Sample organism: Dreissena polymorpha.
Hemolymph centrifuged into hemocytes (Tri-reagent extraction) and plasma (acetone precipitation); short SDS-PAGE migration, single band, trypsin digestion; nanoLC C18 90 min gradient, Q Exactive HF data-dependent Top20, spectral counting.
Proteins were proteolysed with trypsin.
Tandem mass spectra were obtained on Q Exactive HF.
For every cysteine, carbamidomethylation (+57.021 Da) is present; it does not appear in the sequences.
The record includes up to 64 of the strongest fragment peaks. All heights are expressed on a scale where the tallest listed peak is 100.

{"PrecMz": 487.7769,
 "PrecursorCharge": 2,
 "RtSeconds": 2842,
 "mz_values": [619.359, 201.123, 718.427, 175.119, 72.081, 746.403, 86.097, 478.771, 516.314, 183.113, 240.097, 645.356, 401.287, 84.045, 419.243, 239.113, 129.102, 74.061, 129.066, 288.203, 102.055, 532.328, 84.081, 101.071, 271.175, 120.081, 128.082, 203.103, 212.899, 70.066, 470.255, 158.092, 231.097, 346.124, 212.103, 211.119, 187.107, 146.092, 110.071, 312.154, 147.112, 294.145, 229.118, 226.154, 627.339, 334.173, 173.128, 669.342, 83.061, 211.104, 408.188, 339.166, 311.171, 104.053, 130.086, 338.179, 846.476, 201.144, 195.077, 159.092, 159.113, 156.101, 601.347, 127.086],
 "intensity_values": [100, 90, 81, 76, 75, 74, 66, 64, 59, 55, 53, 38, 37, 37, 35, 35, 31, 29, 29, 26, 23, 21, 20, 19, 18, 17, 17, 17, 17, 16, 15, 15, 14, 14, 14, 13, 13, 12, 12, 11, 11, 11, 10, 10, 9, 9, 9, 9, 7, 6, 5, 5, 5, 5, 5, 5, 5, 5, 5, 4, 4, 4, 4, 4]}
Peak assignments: y1 = 175.12 | y2 = 288.20 | y3 = 419.24 | y4 = 532.33 | y5 = 619.36 | y6 = 718.43 | y1-NH3 = 158.09 | y2-NH3 = 271.18 | y5-H2O = 601.35 | b2-H2O = 239.11 | b2-NH3 = 240.10 | b3-H2O = 338.18 | b3-NH3 = 339.17 | b6-H2O = 669.34 | a1 = 101.07 | precursor-H2O^2 = 478.77 | int VS-CO = 159.11 | int SL-CO = 173.13 | int SL-H2O = 183.11 | int VS = 187.11 | int SL = 201.12 | imm V = 72.08 | imm Q-NH3 = 84.05 | imm L/I = 86.10 | imm M = 104.05
Candidate sequences: {"QQVSLMIR": "confident, 99%"}
Theoretical neutral mass: 973.5379 Da
Precursor error: +1.4 ppm
Explained intensity: 59%
Observed mass: 973.539 Da